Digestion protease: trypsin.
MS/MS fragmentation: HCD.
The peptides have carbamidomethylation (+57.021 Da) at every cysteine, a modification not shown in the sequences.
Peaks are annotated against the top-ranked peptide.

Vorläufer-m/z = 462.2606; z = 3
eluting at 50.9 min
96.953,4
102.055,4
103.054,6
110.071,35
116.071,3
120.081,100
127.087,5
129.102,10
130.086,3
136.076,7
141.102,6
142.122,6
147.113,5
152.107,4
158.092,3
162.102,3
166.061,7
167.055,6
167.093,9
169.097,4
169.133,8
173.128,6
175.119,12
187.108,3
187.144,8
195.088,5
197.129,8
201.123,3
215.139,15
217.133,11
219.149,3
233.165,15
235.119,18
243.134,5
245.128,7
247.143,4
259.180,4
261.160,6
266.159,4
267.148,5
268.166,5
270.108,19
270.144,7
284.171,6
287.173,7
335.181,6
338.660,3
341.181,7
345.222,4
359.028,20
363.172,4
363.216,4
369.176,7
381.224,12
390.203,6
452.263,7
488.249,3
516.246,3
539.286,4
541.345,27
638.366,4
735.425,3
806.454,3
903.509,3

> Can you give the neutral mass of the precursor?
It is 1383.760 Da, since (m/z − 1.00728) × 3 gives that value.

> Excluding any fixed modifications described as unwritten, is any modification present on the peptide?
The answer is no.

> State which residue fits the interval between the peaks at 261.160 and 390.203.
The gap is 129.043, which matches glutamate (E), residue mass 129.043.

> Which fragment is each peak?
y_1 +K 147.113; y_2 +H 284.171; y_3 +P 381.224; y_4 +A 452.263; y_5 +S 539.286; y_6 +V 638.366; b_2 +FL 261.160; b_3 +E 390.203; y_1-H2O 129.102; y_1-NH3 130.086; y_2-H2O 266.159; y_2-NH3 267.148; y_3-H2O 363.216; a_2 233.165; immonium E 102.055; immonium H 110.071; immonium F 120.081

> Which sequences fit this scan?
- FLELPFVSAPHK 99%

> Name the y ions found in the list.
y1, y2, y3, y4, y5 and y6.

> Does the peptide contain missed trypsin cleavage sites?
Count: 0.

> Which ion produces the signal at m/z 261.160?
m/z 261.160 is labelled b_2, which refers to the first 2 residues (FL), charge 1+.